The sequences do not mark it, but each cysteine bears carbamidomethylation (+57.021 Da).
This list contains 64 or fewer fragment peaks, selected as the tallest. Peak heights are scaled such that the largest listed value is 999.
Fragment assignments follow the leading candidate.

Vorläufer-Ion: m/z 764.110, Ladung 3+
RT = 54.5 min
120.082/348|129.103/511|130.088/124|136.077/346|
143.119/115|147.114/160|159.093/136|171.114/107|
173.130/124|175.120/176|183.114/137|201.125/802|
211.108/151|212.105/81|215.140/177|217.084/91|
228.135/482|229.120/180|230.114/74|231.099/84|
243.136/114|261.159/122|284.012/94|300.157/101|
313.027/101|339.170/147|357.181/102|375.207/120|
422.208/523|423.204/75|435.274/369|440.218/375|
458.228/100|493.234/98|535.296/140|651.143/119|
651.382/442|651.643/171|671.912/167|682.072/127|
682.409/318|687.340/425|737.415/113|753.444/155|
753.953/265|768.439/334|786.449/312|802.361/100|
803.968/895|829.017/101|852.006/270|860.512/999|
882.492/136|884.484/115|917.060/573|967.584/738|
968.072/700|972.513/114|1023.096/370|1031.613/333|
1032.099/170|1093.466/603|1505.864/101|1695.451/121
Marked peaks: 147.11 y1 +K, 671.91 y11^2, 753.44 y12^2 +Y, 803.97 y13^2 +T, 860.51 y14^2 +I, 917.06 y15^2 +L, 967.58 y16^2 +T, 1031.61 y17^2 +Q, 229.12 b2 +EV, 357.18 b3 +Q, 458.23 b4 +T, 129.10 y1-H2O, 130.09 y1-NH3, 852.01 y14-NH3^2, 1023.10 y17-NH3^2, 211.11 b2-H2O, 339.17 b3-H2O, 440.22 b4-H2O, 201.13 a2, 212.11 int(QT-H2O), 215.14 int(TL), 228.14 int(VQ), 230.11 int(QT), 243.14 int(LE), 493.23 int(TYID), 136.08 Y immonium
Sequence: EVQTLITYIDLKEALEKRK (90%)
Modified residues: none | Calculated mass: 2289.2944 Da | Bonds covered: 8 of 18 | Protein match: BAG family molecular chaperone regulator 5 (BAG5, Q9UL15) | Residues: 338-356 | Organism: Homo sapiens | Order not fixed by the main ion series: E1-V2, I9-R18

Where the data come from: Source species: Homo sapiens. Fragmentation was carried out by HCD.